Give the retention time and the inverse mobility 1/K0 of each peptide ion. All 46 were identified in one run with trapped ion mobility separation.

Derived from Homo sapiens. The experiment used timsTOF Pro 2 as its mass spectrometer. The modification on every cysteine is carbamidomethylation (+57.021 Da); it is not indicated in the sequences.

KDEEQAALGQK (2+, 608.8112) RT 12.2 min; 1/K0 = 0.913
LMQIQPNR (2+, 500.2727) RT 34.6 min; 1/K0 = 0.828
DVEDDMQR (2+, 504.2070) RT 19.8 min; 1/K0 = 0.817
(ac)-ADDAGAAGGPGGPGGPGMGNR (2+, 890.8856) RT 42.0 min; 1/K0 = 1.159
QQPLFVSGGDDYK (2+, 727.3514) RT 53.1 min; 1/K0 = 0.983
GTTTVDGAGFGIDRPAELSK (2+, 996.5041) RT 58.2 min; 1/K0 = 1.219
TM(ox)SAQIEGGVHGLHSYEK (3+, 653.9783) RT 31.3 min; 1/K0 = 0.959
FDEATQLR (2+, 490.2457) RT 31.1 min; 1/K0 = 0.825
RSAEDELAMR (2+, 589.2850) RT 25.3 min; 1/K0 = 0.880
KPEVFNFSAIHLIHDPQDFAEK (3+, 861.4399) RT 81.7 min; 1/K0 = 1.019
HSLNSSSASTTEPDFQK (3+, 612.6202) RT 27.2 min; 1/K0 = 0.893
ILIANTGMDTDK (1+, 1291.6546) RT 50.8 min; 1/K0 = 1.555
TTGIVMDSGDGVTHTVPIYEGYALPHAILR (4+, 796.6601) RT 90.8 min; 1/K0 = 1.082
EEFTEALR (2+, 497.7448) RT 44.3 min; 1/K0 = 0.839
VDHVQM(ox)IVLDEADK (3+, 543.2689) RT 50.7 min; 1/K0 = 0.786
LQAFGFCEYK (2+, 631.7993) RT 66.6 min; 1/K0 = 0.938
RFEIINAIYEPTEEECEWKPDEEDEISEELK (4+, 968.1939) RT 91.6 min; 1/K0 = 0.907
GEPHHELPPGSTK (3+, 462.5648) RT 10.8 min; 1/K0 = 0.762
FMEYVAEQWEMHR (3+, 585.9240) RT 73.1 min; 1/K0 = 0.828
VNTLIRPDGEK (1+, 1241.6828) RT 27.2 min; 1/K0 = 1.544
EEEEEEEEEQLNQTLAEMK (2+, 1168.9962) RT 75.9 min; 1/K0 = 1.212
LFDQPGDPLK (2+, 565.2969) RT 61.2 min; 1/K0 = 0.872
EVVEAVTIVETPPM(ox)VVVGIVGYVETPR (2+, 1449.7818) RT 105.0 min; 1/K0 = 1.424
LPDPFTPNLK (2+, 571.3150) RT 73.6 min; 1/K0 = 0.855
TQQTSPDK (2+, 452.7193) RT 5.9 min; 1/K0 = 0.761
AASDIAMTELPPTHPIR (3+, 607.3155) RT 63.0 min; 1/K0 = 0.845
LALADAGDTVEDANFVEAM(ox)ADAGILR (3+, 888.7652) RT 100.0 min; 1/K0 = 1.082
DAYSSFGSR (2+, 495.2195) RT 29.5 min; 1/K0 = 0.818
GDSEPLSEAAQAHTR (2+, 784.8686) RT 26.5 min; 1/K0 = 1.030
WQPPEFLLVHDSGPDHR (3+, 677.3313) RT 76.9 min; 1/K0 = 0.923
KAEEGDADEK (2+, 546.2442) RT 1.3 min; 1/K0 = 0.839
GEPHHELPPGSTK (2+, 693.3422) RT 10.9 min; 1/K0 = 0.941
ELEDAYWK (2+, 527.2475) RT 49.3 min; 1/K0 = 0.849
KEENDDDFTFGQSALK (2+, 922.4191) RT 54.5 min; 1/K0 = 1.095
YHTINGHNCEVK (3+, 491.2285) RT 10.6 min; 1/K0 = 0.786
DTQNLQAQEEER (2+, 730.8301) RT 19.4 min; 1/K0 = 0.941
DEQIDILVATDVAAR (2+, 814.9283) RT 88.9 min; 1/K0 = 1.042
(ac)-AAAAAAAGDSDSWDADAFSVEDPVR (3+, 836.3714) RT 98.2 min; 1/K0 = 1.083
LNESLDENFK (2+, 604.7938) RT 44.8 min; 1/K0 = 0.904
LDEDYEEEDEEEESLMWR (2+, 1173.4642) RT 75.8 min; 1/K0 = 1.211
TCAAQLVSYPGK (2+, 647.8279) RT 47.5 min; 1/K0 = 0.946
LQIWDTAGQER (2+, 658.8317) RT 57.6 min; 1/K0 = 0.933
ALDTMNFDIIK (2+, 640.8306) RT 85.7 min; 1/K0 = 0.928
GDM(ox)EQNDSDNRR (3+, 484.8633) RT 5.8 min; 1/K0 = 0.739
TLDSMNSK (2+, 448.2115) RT 13.8 min; 1/K0 = 0.761
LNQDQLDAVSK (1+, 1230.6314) RT 34.9 min; 1/K0 = 1.539